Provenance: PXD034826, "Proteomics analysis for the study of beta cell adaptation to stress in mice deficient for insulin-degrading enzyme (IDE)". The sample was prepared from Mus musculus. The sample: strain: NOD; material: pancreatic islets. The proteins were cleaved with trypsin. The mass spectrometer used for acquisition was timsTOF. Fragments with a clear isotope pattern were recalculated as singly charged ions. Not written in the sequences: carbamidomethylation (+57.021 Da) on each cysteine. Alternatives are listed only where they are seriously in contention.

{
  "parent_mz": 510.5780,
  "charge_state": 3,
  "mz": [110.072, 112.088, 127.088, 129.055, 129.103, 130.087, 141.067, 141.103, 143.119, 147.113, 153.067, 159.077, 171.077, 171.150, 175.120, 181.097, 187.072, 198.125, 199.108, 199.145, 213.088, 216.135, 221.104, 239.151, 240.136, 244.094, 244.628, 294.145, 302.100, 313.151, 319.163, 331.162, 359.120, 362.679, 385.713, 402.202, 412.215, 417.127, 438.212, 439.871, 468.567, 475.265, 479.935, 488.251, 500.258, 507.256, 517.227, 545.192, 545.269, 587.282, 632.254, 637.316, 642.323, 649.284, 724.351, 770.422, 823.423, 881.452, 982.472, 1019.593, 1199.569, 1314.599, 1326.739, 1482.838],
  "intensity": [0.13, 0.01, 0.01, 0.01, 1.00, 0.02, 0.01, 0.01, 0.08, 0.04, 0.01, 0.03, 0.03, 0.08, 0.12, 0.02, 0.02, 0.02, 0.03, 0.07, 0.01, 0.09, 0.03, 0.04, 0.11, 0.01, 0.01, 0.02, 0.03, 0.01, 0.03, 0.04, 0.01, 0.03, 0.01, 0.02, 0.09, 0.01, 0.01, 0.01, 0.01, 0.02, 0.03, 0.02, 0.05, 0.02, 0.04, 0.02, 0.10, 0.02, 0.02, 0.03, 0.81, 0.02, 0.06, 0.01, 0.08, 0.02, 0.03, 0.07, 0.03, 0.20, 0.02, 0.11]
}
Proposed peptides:
  SKDADDQKPGPSER	firm
Mods: none; Molecular formula: C61H100N20O26; Monoisotopic mass: 1528.7118 Da; Precursor error: +0.3 ppm; From protein: Scaffold attachment factor B1 (Safb, D3YXK2); Taxon: Mus musculus
Assignments:
- y6, 642.32
- y12, 1314.60
- y1, 175.12
- y5, 545.27
- b2, 216.14
- b3, 331.16
- b5, 517.23
- y11, 1199.57
- b2-NH3, 199.11
- internal DAD, 302.10
- y4, 488.25
- y8-NH3, 881.45
- b4, 402.20
- b2-H2O, 198.13
- b6, 632.25
- y9 2+, 507.26
- y12-NH3 2+, 649.28
- imm(R-NH3), 112.09
- internal DDQ, 359.12
- b3-H2O, 313.15
- y4 2+, 244.63
- y7 2+, 385.71
- internal DADD, 417.13
- y7, 770.42